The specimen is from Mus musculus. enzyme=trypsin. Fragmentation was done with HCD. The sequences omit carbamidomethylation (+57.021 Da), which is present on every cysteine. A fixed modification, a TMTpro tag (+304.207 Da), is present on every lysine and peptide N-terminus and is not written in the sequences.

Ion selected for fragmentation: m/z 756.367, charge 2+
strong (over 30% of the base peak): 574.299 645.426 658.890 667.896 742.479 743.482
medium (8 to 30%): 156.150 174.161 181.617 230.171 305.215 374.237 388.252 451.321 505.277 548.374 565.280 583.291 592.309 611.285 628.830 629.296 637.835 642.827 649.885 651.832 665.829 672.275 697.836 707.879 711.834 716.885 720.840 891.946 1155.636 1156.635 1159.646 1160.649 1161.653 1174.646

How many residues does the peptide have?
Residue count: 7.

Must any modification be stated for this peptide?
Yes. Modification(s): phosphorylation on S1 and phosphorylation on S3.

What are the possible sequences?
S[+79.9663]MS[+79.9663]PPPK [0.99]

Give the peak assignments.
y1+ (451.32) | y2+ (548.37) | y3+ (645.43) | y4+ (742.48) | b2-H3PO4+ (505.28) | b3-H3PO4+ (672.28) | whole tag (305.22)

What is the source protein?
Serine/arginine-rich splicing factor 6 (Srsf6, Q3TWW8), residues 314 to 320.

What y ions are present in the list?
y1, y2, y3 and y4.

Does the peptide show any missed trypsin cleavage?
None present.